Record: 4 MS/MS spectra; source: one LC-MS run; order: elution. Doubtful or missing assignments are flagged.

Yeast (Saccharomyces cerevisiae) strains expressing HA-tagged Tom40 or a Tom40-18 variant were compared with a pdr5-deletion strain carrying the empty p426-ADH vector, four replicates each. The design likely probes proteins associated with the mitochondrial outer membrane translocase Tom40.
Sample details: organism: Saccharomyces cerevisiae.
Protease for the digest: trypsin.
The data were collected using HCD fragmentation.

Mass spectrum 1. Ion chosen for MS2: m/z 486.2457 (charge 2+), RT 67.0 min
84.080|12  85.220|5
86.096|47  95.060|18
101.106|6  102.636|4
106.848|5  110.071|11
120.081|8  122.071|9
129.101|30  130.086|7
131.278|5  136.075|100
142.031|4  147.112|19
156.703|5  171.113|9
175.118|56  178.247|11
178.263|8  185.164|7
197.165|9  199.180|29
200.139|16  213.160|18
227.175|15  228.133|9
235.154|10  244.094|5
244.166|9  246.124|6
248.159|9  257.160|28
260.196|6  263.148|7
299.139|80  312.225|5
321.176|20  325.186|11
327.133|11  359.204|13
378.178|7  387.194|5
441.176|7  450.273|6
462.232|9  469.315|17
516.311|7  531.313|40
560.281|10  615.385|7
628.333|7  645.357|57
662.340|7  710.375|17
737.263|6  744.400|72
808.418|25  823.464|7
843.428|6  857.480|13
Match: YYNPISSK (moderate)
Measured neutral mass: 970.477 Da
Peak labels: 147.112 y1 +K; 321.176 y3 +SS; 531.313 y5 +PI; 645.357 y6 +N; 808.418 y7 +Y; 327.133 b2 +YY; 441.176 b3 +N; 129.101 y1-H2O; 130.086 y1-NH3; 628.333 y6-NH3; 299.139 a2; 325.186 internal-NPI; 84.080 immonium K-NH3; 86.096 immonium L/I; 101.106 immonium K; 136.075 immonium Y

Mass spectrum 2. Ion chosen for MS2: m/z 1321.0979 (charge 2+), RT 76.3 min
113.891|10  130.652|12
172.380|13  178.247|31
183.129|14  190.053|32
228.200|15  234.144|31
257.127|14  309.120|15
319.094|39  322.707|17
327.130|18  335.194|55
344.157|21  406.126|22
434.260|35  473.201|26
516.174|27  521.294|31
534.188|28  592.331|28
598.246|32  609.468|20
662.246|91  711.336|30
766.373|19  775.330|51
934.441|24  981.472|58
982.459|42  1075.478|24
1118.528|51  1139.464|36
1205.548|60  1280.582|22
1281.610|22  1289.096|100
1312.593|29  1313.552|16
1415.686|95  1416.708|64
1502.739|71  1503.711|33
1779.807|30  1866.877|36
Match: [+42.0106]-M[+15.9949]ESQQLSNYSPISHGSAC[+71.0371]ASVTSK (strong)
Measured neutral mass: 2640.181 Da
Peak labels: 234.144 y2 +SK; 335.194 y3 +T; 434.260 y4 +V; 521.294 y5 +S; 592.331 y6 +A; 766.373 y7 +C[+71.0371]; 981.472 y10 +GSA; 1118.528 y11 +H; 1205.548 y12 +S; 1415.686 y14 +PI; 1502.739 y15 +S; 1779.807 y17 +NY; 1866.877 y18 +S; 190.053 b1 +[+42.0106]-M[+15.9949]; 319.094 b2 +E; 406.126 b3 +S; 534.188 b4 +Q; 662.246 b5 +Q; 775.330 b6 +L; 1139.464 b9 +SNY; 516.174 b4-H2O; 598.246 b5-CH4SO; 1289.096 prec-CH4SO²⁺; 1312.593 prec-NH3²⁺; 344.157 internal-SQQ; 473.201 internal-ESQQ

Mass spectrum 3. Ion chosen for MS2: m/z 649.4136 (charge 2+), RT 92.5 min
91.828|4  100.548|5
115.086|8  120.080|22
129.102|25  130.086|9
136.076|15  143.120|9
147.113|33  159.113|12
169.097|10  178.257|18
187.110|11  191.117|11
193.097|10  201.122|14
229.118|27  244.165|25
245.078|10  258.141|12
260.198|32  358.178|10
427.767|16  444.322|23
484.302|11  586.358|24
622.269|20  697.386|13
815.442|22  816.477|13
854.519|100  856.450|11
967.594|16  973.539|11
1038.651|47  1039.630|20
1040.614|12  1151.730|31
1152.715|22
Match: RIATIALDIALK (strong)
PTMs: none
Measured neutral mass: 1296.813 Da
Residues the ladder does not order: R1-D8
Peak labels: 147.113 y1 +K; 260.198 y2 +L; 444.322 y4 +IA; 854.519 b8; 427.767 b8²⁺; 967.594 b9 +I; 484.302 b9²⁺; 1038.651 b10 +A; 1151.730 b11 +L; 129.102 y1-H2O; 130.086 y1-NH3; 229.118 internal-LD

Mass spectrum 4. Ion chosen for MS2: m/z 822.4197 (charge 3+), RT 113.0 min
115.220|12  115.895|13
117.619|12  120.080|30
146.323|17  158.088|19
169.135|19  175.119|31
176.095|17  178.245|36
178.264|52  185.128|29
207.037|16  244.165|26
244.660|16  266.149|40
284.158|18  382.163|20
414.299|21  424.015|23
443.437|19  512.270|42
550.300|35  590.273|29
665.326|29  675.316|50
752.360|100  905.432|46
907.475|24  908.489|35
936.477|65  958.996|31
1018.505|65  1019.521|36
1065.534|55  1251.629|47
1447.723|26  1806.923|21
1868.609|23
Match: AIFEELSDIPVSVELASDFLDR (very strong)
PTMs: none
Measured neutral mass: 2464.237 Da
Residues the ladder does not order: A1-I2, F3-E5, L6-D8, P10-V11, S12-V13, L15-A16, F19-D21
Peak labels: 175.119 y1 +R; 550.300 y4 +FLD; 665.326 y5 +D; 752.360 y6 +S; 936.477 y8 +LA; 1065.534 y9 +E; 1251.629 y11 +SV; 1447.723 y13 +PV; 185.128 b2 +AI; 590.273 b5 +FEE; 905.432 b8 +LSD; 1018.505 b9 +I; 512.270 internal-PVSVE; 120.080 immonium F